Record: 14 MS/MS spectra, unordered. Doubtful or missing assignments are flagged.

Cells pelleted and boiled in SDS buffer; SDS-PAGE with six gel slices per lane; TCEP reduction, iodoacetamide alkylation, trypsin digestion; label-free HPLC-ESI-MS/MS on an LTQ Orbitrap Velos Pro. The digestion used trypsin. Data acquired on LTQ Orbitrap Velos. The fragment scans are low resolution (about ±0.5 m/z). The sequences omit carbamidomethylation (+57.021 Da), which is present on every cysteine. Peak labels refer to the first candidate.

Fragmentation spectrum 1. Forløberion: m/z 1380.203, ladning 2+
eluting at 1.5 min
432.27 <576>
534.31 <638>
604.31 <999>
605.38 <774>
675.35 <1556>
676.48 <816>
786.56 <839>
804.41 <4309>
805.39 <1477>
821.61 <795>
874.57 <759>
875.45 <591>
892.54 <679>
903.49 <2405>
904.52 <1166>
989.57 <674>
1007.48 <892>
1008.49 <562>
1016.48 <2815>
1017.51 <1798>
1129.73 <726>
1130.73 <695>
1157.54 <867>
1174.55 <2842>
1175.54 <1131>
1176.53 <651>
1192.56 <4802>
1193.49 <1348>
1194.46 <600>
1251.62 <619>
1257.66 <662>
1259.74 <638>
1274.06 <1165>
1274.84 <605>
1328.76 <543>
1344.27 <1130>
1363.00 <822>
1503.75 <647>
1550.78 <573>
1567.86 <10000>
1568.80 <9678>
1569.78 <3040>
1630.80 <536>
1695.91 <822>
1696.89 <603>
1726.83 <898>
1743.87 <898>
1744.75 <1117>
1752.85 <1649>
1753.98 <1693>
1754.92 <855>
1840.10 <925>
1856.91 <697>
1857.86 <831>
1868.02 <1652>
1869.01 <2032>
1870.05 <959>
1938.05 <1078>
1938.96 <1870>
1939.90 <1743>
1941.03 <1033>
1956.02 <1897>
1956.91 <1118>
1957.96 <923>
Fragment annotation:
m/z 432.27: y(4)
m/z 604.31: y(6)
m/z 675.35: y(7)
m/z 804.41: y(8)
m/z 903.49: y(9)
m/z 1016.48: y(10)
m/z 1129.73: y(11)
m/z 1257.66: y(12)
m/z 1567.86: y(15)
m/z 1695.91: y(16)
m/z 1752.85: y(17)
m/z 1868.02: y(18)
m/z 1274.06: y(24)++
m/z 892.54: b(8)
m/z 1007.48: b(9)
m/z 1192.56: b(11)
m/z 1630.80: b(15)
m/z 1743.87: b(16)
m/z 1856.91: b(17)
m/z 1956.02: b(18)
m/z 1550.78: y(15)-NH3
m/z 874.57: b(8)-H2O
m/z 989.57: b(9)-H2O
m/z 1174.55: b(11)-H2O
m/z 1726.83: b(16)-NH3
m/z 1938.05: b(18)-H2O
m/z 1938.96: y(19) or b(18)-NH3
m/z 676.48: y(7) M+1
m/z 805.39: y(8) M+1
m/z 904.52: y(9) M+1
m/z 1008.49: b(9) M+1
m/z 1017.51: y(10) M+1
m/z 1193.49: b(11) M+1
m/z 1568.80: y(15) M+1
m/z 1696.89: y(16) M+1
m/z 1744.75: b(16) M+1
m/z 1753.98: y(17) M+1
m/z 1857.86: b(17) M+1
m/z 1869.01: y(18) M+1
m/z 1956.91: b(18) M+1
Match: LVTYQTDAN(+0.98)GQPVNQILVEAATDIGK
Match confidence: fairly high, 95%
Could also be: none

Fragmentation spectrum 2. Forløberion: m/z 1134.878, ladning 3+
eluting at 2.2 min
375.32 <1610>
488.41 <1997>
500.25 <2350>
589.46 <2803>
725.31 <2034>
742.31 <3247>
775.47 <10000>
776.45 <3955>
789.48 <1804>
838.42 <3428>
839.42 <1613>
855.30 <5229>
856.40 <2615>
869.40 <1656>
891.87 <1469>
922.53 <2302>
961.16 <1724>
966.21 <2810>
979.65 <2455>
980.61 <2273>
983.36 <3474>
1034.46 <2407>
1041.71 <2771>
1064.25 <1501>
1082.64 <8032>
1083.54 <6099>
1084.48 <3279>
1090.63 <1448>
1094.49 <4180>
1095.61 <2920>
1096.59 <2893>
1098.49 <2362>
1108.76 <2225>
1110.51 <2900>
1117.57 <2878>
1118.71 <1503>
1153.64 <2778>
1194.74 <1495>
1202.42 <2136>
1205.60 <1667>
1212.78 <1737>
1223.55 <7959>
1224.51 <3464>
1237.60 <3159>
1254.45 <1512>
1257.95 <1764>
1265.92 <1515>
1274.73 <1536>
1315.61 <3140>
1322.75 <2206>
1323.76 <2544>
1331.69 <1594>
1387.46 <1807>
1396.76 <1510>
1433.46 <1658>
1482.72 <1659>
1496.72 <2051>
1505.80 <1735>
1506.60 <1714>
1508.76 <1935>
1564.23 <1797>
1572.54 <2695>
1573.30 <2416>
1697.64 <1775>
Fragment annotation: none
Match: not identified

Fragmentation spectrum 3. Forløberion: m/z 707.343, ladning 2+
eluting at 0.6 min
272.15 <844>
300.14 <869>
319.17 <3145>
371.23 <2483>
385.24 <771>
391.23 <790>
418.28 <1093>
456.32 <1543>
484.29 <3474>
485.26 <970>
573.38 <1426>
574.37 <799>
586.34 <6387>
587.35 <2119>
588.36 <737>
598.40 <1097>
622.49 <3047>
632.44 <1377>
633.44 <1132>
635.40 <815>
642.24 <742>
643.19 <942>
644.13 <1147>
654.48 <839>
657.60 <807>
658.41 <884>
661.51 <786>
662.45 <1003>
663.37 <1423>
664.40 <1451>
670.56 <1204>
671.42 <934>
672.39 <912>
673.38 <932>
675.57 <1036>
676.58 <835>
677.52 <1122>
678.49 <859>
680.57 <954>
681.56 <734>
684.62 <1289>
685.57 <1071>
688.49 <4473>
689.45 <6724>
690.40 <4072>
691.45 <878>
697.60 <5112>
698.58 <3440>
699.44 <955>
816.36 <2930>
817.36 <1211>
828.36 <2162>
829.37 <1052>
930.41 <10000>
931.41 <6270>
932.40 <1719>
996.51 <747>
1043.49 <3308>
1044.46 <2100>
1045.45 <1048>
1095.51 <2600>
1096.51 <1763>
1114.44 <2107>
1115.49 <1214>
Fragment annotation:
m/z 319.17: y(3)
m/z 418.28: y(4)
m/z 586.34: y(6)
m/z 816.36: y(8)
m/z 930.41: y(9)
m/z 1043.49: y(10)
m/z 1114.44: y(11)
m/z 622.49: y(12)++
m/z 300.14: b(3)
m/z 371.23: b(4)
m/z 484.29: b(5)
m/z 598.40: b(6)
m/z 828.36: b(8)
m/z 996.51: b(10)
m/z 1095.51: b(11)
m/z 272.15: a(3)
m/z 456.32: a(5)
m/z 485.26: b(5) M+1
m/z 587.35: y(6) M+1
m/z 817.36: y(8) M+1
m/z 829.37: b(8) M+1
m/z 931.41: y(9) M+1
m/z 1044.46: y(10) M+1
m/z 1115.49: y(11) M+1
Match: VAEAINN(+0.98)DPAVGDK
Match confidence: fairly high, 95%
Could also be: none

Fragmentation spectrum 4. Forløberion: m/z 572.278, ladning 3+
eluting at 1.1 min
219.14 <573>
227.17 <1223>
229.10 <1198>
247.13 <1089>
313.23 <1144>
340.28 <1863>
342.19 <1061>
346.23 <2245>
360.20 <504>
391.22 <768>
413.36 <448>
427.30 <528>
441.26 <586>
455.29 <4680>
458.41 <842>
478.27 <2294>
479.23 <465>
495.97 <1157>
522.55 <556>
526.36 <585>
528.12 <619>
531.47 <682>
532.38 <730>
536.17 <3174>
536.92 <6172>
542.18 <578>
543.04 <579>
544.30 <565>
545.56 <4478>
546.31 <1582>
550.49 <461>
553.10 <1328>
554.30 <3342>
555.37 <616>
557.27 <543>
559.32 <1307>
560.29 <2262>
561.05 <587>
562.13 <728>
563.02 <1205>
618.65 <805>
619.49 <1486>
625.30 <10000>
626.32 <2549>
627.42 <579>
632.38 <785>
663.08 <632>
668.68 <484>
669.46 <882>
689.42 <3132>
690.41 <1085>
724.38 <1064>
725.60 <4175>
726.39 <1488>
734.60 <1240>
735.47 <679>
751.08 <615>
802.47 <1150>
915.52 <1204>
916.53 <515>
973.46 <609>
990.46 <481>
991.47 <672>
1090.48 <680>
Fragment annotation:
m/z 391.22: y(3)
m/z 478.27: y(4)
m/z 625.30: y(5)
m/z 313.23: y(5)++
m/z 724.38: y(6)
m/z 413.36: y(7)++
m/z 247.13: b(2)
m/z 360.20: b(3)
m/z 532.38: b(5)
m/z 991.47: b(9)
m/z 1090.48: b(10)
m/z 545.56: b(10)++
m/z 619.49: b(11)++
m/z 663.08: b(12)++
m/z 669.46: y(12)-H2O++
m/z 229.10: b(2)-H2O
m/z 342.19: b(3)-H2O
m/z 973.46: b(9)-H2O
m/z 536.92: b(10)-H2O++
m/z 219.14: a(2)
m/z 479.23: y(4) M+1
m/z 626.32: y(5) M+1
Match: FVITANDQ(+0.98)TVFSESR
Match confidence: low, 60%
Could also be: FVITAN(+0.98)DQTVFSESR (very low, 35%)
The fragments leave the site open.

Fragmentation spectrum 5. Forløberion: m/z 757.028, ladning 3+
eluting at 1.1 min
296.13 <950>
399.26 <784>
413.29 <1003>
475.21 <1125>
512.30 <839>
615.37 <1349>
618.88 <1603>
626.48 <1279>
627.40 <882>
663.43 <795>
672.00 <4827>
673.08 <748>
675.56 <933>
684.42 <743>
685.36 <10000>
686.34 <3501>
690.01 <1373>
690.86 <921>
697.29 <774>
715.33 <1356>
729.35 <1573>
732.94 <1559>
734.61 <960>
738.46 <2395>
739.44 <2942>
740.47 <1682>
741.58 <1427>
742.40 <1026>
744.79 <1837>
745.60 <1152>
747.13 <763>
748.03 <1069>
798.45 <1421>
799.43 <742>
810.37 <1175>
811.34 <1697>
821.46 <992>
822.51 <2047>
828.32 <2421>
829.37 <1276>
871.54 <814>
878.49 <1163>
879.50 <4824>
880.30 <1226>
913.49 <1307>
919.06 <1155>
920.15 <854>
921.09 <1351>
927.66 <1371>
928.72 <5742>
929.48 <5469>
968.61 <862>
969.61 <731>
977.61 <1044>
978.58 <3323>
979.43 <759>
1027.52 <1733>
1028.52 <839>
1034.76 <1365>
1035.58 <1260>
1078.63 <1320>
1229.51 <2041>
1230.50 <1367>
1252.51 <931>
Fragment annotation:
m/z 1252.51: y(10)
m/z 822.51: y(13)++
m/z 879.50: y(14)++
m/z 928.72: y(15)++
m/z 978.58: y(16)++
m/z 1078.63: y(18)++
m/z 413.29: b(4)
m/z 512.30: b(5)
m/z 626.48: b(6)
m/z 697.29: b(12)++
m/z 684.42: y(17)-H2O+++
m/z 296.13: b(3)-H2O
Match: ISLVVNYDIPM(+31.99)DSESYVHR
Match confidence: very low, 35%
Could also be: none

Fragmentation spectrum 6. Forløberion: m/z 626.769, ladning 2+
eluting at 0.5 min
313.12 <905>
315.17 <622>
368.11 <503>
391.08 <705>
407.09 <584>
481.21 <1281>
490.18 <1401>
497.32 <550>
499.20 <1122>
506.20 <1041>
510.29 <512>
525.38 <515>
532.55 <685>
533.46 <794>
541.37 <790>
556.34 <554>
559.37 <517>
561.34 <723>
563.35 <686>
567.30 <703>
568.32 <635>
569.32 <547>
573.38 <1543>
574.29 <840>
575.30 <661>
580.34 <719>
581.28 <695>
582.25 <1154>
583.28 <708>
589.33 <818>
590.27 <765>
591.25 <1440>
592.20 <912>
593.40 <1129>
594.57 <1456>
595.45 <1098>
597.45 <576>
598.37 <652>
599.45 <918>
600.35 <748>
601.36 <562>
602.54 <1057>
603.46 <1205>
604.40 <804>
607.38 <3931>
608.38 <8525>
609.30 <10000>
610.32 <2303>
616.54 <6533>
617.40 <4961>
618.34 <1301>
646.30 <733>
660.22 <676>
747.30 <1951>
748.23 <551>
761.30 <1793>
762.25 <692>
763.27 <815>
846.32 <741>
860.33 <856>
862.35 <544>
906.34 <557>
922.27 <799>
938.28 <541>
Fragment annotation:
m/z 315.17: y(3)
m/z 559.37: y(5)
m/z 646.30: y(6)
m/z 747.30: y(7)
m/z 846.32: y(8)
m/z 407.09: b(4)
m/z 506.20: b(5)
m/z 607.38: b(6)
m/z 938.28: b(9)
m/z 589.33: b(6)-H2O
m/z 748.23: y(7) M+1
Match: DAGM(+31.99)VTSDEPAK
Match confidence: fairly high, 90%
Could also be: none

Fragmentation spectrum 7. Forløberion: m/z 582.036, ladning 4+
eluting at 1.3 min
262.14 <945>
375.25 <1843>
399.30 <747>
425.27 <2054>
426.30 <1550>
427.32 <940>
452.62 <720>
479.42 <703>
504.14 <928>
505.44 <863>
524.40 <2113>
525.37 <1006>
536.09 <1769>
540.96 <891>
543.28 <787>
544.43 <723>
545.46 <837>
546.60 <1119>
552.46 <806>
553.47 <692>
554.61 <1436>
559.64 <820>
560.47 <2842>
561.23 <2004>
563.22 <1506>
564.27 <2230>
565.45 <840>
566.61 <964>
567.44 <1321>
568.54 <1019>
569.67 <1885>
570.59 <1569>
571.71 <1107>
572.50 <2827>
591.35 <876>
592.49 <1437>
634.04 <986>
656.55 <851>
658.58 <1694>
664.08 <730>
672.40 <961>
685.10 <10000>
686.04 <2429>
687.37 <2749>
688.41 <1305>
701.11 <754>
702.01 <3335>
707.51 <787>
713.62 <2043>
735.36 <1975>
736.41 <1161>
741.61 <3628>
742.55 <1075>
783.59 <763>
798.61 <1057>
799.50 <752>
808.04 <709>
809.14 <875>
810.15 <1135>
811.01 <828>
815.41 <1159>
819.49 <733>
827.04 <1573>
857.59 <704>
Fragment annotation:
m/z 425.27: y(3)
m/z 524.40: y(4)
m/z 687.37: y(5)
m/z 815.41: y(6)
m/z 658.58: y(11)++
m/z 702.01: y(12)++
m/z 783.59: y(13)++
m/z 827.04: y(14)++
m/z 672.40: b(6)
m/z 819.49: b(15)++
m/z 741.61: b(7)-H2O
m/z 688.41: y(5) M+1
m/z 742.55: b(7)-H2O M+1
Match: SVFPIQSYSGNSELQYVSYR isolated at M+1
Match confidence: high, 98%
Could also be: none

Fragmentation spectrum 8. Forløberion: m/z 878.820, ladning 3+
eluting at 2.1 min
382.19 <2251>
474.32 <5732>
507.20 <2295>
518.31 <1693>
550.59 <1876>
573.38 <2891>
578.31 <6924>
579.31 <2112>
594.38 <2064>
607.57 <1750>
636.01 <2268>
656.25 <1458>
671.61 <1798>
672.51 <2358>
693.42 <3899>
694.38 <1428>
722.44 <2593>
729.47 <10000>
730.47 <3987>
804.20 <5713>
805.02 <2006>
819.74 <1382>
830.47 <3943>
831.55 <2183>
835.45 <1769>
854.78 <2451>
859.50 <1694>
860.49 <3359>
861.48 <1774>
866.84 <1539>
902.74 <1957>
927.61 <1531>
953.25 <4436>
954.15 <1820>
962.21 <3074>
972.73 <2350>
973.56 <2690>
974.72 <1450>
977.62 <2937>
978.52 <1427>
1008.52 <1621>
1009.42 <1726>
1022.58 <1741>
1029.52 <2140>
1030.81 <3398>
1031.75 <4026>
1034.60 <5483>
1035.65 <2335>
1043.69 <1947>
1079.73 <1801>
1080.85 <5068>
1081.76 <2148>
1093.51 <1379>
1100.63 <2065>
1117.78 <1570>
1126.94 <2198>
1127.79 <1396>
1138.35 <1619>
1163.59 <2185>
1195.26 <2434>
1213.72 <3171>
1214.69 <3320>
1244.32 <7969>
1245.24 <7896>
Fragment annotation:
m/z 518.31: y(4)
m/z 973.56: y(9)
m/z 1214.69: y(11)
m/z 672.51: y(12)++
m/z 1034.60: y(19)++
m/z 835.45: y(24)+++
m/z 507.20: b(5)
m/z 830.47: b(16)++
m/z 1029.52: b(20)++
m/z 860.49: b(9)-H2O
m/z 636.01: b(13)-H2O++
m/z 974.72: y(9) M+1
Match: KGHIAGSINLLPSEIKANNVGELEK isolated at M+3
Match confidence: low, 40%
Could also be: none

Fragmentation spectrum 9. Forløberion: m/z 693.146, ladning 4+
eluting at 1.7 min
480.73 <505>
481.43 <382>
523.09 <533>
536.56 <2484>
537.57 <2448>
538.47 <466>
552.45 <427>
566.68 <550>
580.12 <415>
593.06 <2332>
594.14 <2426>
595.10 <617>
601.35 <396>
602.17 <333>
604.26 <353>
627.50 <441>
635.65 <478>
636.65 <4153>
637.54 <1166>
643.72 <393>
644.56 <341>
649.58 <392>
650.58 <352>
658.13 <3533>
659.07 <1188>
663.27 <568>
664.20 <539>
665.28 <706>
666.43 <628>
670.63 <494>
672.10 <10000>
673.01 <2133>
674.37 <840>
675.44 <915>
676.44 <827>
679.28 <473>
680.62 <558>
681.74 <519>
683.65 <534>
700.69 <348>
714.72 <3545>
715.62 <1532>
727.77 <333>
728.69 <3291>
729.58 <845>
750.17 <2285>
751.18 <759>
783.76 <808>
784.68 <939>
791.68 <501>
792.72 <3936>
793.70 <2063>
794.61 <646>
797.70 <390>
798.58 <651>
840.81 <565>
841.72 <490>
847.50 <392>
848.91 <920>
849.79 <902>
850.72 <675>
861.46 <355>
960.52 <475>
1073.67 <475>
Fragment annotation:
m/z 536.56: y(10)++
m/z 593.06: y(11)++
m/z 636.65: y(12)++
m/z 672.10: y(13)++
m/z 728.69: y(14)++
m/z 792.72: y(15)++
m/z 848.91: y(16)++
m/z 665.28: b(6)
m/z 960.52: b(9)
m/z 1073.67: b(10)
m/z 594.14: b(11)++
m/z 658.13: b(12)++
m/z 714.72: b(13)++
m/z 750.17: b(14)++
m/z 784.68: b(15)-H2O++ or y(22)+++
Match: LPAHM(+15.99)VPVVLLQLASLPLSAN(+0.98)GKLDR
Match confidence: low, 60%
Could also be: LPAH(+15.99)MVPVVLLQLASLPLSAN(+0.98)GKLDR (very low, 10%); LP(+15.99)AHMVPVVLLQLASLPLSAN(+0.98)GKLDR (very low, 10%)
The fragments leave the site open.

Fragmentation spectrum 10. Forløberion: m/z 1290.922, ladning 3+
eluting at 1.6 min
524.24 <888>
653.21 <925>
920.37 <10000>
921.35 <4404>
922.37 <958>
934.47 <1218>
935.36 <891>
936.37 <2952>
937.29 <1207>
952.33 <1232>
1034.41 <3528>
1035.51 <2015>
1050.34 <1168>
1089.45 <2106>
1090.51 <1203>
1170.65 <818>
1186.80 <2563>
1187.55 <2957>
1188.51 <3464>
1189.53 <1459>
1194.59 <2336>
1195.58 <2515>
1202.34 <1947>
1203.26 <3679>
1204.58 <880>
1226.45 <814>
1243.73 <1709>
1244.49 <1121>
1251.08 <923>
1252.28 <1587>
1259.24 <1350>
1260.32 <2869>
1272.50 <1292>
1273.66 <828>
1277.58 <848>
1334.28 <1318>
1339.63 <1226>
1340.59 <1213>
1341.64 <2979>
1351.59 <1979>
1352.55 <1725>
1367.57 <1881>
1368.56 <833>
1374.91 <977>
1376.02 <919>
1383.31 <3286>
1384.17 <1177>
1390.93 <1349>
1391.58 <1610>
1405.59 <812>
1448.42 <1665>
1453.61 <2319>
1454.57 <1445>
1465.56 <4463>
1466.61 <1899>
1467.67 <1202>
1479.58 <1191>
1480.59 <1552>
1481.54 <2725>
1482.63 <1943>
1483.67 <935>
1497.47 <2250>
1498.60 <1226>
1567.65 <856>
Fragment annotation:
m/z 524.24: y(4)
m/z 653.21: y(5)
m/z 1202.34: y(20)++
m/z 1390.93: y(23)++
m/z 1089.45: b(10)
m/z 1188.51: b(11)
m/z 1351.59: b(12)
m/z 1465.56: b(13)
m/z 1090.51: b(10) M+1
m/z 1189.53: b(11) M+1
m/z 1352.55: b(12) M+1
m/z 1466.61: b(13) M+1
Match: AYGINDVQDIVYNPSYDTLYQEELN(+0.98)PSLEGYER isolated at M+2
Match confidence: very low, 20%
Could also be: AYGIN(+0.98)DVQDIVYNPSYDTLYQEELNPSLEGYER isolated at M+2 (very low, 15%); AYGINDVQDIVYNPSYDTLYQEELNPSLEGYER isolated at M+3 (very low, 15%)
The extra dalton could be deamidation or an isotope peak.

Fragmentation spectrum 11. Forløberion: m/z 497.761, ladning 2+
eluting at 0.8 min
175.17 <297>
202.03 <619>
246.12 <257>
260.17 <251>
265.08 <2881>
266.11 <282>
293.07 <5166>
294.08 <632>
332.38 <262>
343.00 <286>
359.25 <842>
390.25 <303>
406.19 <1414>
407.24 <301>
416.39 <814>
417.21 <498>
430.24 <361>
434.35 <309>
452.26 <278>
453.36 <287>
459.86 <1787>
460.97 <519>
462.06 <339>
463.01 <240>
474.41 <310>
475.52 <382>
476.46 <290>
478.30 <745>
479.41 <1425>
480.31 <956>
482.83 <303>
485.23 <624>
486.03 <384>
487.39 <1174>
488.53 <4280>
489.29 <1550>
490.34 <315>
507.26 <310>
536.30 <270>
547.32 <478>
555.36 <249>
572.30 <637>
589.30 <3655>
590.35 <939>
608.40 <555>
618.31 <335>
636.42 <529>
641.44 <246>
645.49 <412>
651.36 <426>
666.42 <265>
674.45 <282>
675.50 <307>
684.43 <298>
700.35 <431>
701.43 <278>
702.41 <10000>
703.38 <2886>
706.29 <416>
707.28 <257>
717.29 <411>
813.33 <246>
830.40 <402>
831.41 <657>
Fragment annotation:
m/z 175.17: y(1)
m/z 246.12: y(2)
m/z 359.25: y(3)
m/z 589.30: y(5)
m/z 702.41: y(6)
m/z 831.41: y(7)
m/z 416.39: y(7)++
m/z 293.07: b(2)
m/z 406.19: b(3)
m/z 507.26: b(4)
m/z 636.42: b(5)
m/z 572.30: y(5)-NH3
m/z 684.43: y(6)-H2O
m/z 618.31: b(5)-H2O
m/z 265.08: a(2)
m/z 488.53: precursor-H2O++
m/z 407.24: b(3) M+1
m/z 590.35: y(5) M+1
m/z 703.38: y(6) M+1
Match: YQ(+0.98)LTELAR
Match confidence: high, 98%
Could also be: none

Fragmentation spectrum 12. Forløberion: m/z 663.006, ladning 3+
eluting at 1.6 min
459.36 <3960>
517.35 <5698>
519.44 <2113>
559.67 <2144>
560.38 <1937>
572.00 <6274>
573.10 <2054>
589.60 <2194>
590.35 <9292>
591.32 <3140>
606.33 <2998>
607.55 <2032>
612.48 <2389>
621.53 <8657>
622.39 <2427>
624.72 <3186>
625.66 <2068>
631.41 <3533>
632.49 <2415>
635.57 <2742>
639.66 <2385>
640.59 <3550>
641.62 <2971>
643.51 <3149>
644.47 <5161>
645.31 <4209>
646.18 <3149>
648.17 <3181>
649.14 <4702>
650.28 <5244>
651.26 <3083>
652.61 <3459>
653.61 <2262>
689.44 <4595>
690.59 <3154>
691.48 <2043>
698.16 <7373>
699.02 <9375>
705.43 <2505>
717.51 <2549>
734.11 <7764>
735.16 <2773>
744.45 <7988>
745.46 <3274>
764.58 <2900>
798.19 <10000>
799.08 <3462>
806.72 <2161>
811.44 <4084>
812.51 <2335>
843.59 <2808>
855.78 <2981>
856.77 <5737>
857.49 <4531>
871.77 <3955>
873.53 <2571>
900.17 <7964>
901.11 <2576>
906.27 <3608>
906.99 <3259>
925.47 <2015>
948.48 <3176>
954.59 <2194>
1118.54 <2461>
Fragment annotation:
m/z 459.36: y(4)
m/z 606.33: y(5)
m/z 705.43: y(6)
m/z 925.47: y(8)
m/z 948.48: b(9)
m/z 1118.54: b(11)
m/z 559.67: b(11)++
m/z 764.58: b(14)++
m/z 856.77: b(16)++
Match: LPIPDPEGELGYVM(+15.99)NAVR isolated at M+1
Match confidence: fairly high, 85%
Could also be: none

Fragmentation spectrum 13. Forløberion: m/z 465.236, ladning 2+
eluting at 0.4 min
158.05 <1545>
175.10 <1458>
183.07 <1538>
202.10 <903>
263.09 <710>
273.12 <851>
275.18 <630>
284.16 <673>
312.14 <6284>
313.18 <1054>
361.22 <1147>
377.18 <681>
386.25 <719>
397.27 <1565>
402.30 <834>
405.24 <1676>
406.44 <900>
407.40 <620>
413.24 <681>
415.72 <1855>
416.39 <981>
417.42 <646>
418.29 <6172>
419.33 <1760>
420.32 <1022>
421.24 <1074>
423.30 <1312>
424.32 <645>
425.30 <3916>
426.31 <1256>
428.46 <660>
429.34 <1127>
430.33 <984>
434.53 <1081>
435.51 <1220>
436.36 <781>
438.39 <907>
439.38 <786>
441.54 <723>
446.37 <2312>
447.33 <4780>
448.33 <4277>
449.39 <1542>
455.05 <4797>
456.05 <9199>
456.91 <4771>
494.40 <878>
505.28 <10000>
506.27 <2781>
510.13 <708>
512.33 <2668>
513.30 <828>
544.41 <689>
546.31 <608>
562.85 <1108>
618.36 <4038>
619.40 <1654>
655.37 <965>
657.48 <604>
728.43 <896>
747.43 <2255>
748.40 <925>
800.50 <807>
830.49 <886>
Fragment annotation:
m/z 175.10: y(1)
m/z 361.22: y(3)
m/z 418.29: y(4)
m/z 505.28: y(5)
m/z 618.36: y(6)
m/z 747.43: y(7)
m/z 183.07: b(2)
m/z 312.14: b(3)
m/z 425.30: b(4)
m/z 512.33: b(5)
m/z 284.16: a(3)
m/z 397.27: a(4)
m/z 456.05: precursor-H2O++
m/z 419.33: y(4) M+1
m/z 426.31: b(4) M+1
m/z 506.27: y(5) M+1
m/z 513.30: b(5) M+1
m/z 619.40: y(6) M+1
m/z 748.40: y(7) M+1
Match: (+26.02)-VGELSGGER
Match confidence: medium, 75%
Could also be: none

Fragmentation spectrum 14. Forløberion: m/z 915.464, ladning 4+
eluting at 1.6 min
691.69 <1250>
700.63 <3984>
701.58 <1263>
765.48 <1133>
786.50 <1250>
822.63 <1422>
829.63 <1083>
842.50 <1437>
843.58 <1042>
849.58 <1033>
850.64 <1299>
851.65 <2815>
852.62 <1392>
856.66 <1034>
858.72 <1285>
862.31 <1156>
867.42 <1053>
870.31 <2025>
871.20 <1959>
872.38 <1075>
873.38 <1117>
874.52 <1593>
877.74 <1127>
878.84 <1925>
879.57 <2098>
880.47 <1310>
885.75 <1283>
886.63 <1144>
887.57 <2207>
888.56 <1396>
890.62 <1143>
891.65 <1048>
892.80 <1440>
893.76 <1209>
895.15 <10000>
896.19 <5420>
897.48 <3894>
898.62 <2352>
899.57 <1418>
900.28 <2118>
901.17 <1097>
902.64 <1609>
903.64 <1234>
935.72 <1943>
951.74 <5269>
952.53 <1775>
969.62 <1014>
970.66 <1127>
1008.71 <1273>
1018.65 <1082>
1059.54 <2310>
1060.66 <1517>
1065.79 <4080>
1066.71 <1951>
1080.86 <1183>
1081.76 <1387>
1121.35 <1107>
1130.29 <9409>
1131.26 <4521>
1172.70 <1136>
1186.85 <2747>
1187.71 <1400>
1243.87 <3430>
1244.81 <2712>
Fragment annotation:
m/z 895.15: y(16)++
m/z 951.74: y(17)++
m/z 1065.79: y(19)++
m/z 1130.29: y(20)++
m/z 1186.85: y(21)++
m/z 1243.87: y(22)++
m/z 786.50: b(7)
m/z 873.38: b(8)
m/z 1059.54: b(10)
m/z 1172.70: b(11)
m/z 700.63: b(13)++
m/z 822.63: b(15)++
m/z 935.72: b(17)++
m/z 1060.66: b(10) M+1
Match: RTEITANSADINIEDLISQEDVVVTLSHQGYVK isolated at M+1
Match confidence: low, 50%
Could also be: RTEITANSADIN(+0.98)IEDLISQEDVVVTLSHQGYVK (very low, 20%); RTEITANSADINIEDLISQ(+0.98)EDVVVTLSHQGYVK (very low, 10%)